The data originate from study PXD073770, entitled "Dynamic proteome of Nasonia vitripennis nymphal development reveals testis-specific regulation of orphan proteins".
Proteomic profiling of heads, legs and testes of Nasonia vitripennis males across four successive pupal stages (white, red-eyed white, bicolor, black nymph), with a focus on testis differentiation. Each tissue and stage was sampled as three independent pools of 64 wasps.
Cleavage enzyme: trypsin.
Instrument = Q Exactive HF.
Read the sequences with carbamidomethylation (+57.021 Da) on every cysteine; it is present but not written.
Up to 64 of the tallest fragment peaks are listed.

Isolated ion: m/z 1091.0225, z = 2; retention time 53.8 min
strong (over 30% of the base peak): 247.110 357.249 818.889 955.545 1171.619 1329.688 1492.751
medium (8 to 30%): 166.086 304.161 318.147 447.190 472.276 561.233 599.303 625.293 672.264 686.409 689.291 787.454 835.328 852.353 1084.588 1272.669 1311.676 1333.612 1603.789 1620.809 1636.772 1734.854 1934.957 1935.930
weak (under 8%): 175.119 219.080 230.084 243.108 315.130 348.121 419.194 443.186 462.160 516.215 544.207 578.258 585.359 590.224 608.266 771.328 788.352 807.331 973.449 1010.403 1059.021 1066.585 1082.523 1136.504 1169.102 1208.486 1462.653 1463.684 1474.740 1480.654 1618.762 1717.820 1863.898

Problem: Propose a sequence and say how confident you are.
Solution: VM[Oxidation]AENQYGTSEPATTIDPIK (99%)

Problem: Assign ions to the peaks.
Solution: 357.25 y3; 472.28 y4; 585.36 y5; 686.41 y6; 787.45 y7; 955.55 y9; 1084.59 y10; 1171.62 y11; 1272.67 y12; 1329.69 y13; 1492.75 y14; 1620.81 y15; 1734.85 y16; 1863.90 y17; 247.11 b2; 318.15 b3; 447.19 b4; 561.23 b5; 689.29 b6; 852.35 b7; 1066.59 y10-H2O; 1311.68 y13-H2O; 1474.74 y14-H2O; 1603.79 y15-NH3; 1717.82 y16-NH3; 544.21 b5-NH3; 625.29 b6-CH4SO; 672.26 b6-NH3; 788.35 b7-CH4SO; 835.33 b7-NH3; 1208.49 b11-H2O; 419.19 a4; 1059.02 parent-CH4SO++; 219.08 internal M[Oxidation]A; 243.11 internal NQ; 315.13 internal AEN; 348.12 internal M[Oxidation]AE; 443.19 internal AENQ; 599.30 internal PATTID